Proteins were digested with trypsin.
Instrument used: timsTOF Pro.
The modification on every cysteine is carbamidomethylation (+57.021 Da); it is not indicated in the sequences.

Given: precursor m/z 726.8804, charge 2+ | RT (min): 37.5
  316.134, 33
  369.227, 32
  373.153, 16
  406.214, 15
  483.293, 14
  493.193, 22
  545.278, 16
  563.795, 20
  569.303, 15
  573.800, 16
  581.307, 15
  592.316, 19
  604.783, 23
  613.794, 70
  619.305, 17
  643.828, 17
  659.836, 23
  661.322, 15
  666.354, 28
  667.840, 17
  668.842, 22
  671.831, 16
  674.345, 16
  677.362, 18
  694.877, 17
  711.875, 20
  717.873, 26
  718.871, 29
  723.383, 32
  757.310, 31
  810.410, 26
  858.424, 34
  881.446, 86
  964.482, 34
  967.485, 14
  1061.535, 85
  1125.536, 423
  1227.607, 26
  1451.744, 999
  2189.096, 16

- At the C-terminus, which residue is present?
  Residue: arginine (R).

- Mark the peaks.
  369.227 y3+ +PPR, 569.303 y5+ +AE, 666.354 y6+ +P, 723.383 y7+ +G, 810.410 y8+ +S, 881.446 y9+ +A, 1125.536 y11+ +PM[Oxidation], 613.794 y12++ +T, 964.482 y10-CH4SO+, 1061.535 y11-CH4SO+, 604.783 y12-H2O++, 694.877 precursor-CH4SO++, 717.873 precursor-H2O++, 316.134 internal PM[Oxidation]A

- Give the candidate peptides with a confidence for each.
  LITPM[Oxidation]ASGPAEPPR (very strong, 99%)

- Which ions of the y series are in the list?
  y3, y5, y6, y7, y8, y9, y11 and y12.